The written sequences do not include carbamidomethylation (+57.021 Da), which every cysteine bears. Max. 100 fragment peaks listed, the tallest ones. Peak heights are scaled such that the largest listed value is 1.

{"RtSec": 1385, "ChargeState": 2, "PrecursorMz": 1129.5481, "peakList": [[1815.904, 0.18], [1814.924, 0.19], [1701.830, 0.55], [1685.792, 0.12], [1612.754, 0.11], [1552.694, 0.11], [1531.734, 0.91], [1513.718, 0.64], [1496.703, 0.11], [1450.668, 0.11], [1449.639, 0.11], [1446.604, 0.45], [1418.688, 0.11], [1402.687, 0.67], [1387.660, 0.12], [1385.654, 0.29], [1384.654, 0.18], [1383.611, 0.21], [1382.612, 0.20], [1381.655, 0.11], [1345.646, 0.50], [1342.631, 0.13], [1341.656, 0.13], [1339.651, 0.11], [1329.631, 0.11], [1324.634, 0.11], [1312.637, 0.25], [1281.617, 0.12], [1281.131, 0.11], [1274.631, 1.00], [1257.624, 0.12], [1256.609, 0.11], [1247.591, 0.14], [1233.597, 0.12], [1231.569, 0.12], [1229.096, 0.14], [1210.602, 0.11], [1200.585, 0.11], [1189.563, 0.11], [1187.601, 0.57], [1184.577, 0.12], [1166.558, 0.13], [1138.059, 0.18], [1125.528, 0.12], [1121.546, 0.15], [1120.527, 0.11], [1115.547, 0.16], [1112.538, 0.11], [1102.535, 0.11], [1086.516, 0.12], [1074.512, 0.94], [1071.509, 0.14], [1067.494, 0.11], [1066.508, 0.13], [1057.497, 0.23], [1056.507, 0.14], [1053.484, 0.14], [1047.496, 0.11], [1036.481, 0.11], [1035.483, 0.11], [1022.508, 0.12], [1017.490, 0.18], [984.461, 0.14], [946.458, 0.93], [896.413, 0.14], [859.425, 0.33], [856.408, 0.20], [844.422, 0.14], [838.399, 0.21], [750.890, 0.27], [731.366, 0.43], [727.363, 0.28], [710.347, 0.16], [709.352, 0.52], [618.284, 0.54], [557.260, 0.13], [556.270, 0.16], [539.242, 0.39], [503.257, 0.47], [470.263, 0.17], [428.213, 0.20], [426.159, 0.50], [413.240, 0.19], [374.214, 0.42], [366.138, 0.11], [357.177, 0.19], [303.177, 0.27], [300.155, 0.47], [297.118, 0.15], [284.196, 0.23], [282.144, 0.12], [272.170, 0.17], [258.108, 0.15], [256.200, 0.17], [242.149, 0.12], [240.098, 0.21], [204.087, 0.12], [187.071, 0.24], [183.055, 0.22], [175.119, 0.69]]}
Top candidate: EQGELK(+42.01)EQSLQSQLDEAQR (near certain, 99%)
PTMs: acetylation on K6
Molecular formula: C92H152N28O38
Explained intensity: 66%
Cleavages seen: 16 of 18
Protein match: Centrosome-associated protein CEP250 (CEP250, Q9BV73)
Organism: Homo sapiens
Precursor neutral mass: 2257.082 Da
Order not shown by the fragments: E1-Q2, G3-E4
Peak labels:
1274.631,y11
1074.512,y9
946.458,y8
1531.734,y13
175.119,y1
1402.687,y12
1513.718,y13-H2O
1187.601,y10
1701.830,y14
618.284,y5
709.352,b6-H2O
426.159,b4-H2O
503.257,y4
300.155,int. K(+42.01)E
731.366,y6
374.214,y3
539.242,b5-H2O
859.425,y7
1385.654,y12-NH3
727.363,b6
303.177,y2
1312.637,b11
187.071,int. GE
284.196,int. LK(+42.01)
1057.497,y9-NH3
838.399,b7-H2O
240.098,b2-H2O
856.408,b7
428.213,int. K(+42.01)EQ
1814.924,y15
413.240,int. ELK(+42.01)
357.177,int. QLD
470.263,int. GELK(+42.01)
256.200,int. LK(+42.01)-CO
297.118,b3-H2O
258.108,b2
984.461,b8
1053.484,b9-H2O
1056.507,y9-H2O
557.260,b5
1166.558,b10-H2O
1184.577,b10
282.144,int. K(+42.01)E-H2O
242.149,int. LQ
1381.655,b12-H2O

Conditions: The origin of the sample is Homo sapiens. Proteins were digested with trypsin. The experiment used HCD for fragmentation.